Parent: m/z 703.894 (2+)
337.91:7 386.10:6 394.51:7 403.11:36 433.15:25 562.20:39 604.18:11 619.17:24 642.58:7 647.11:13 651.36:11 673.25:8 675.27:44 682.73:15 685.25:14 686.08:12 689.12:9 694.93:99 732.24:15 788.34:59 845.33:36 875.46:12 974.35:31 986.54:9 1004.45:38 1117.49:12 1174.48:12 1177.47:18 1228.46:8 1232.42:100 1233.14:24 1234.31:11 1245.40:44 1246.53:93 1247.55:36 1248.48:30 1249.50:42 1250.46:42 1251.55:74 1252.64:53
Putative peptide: (+304.21)-QELISELDR (confident)
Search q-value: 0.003
Protein: E3 ubiquitin-protein ligase TRIM21 (TRIM21, P19474)
Location: 226-234
Neutral mass: 1405.773 Da
Residues whose order the peaks leave open: none
Fragment matches: 1232.42 is b8, 694.93 is p-H2O^2+, 788.34 is b4, 675.27 is b3, 562.20 is b2, 1004.45 is b6, 845.33 is y7, 403.11 is y3, 974.35 is y8, 433.15 is b1, 619.17 is y5, 732.24 is y6, 875.46 is b5, 1117.49 is b7, 986.54 is b6-H2O, 386.10 is y3-NH3

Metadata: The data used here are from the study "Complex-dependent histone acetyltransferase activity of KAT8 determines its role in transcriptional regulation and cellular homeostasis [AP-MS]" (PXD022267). The sample was obtained from Homo sapiens. Recorded for this sample: strain: THP-1; material: cells, anti-FLAG immunoprecipitate; treatment: anti-FLAG pull-down; mixed bait: parental, FLAG-KANSL2, FLAG-KANSL3, FLAG-KAT8. Proteolysis: trypsin. Acquisition: CID on Orbitrap Fusion Lumos. Low-resolution MS/MS; allow 0.5 m/z on fragment masses.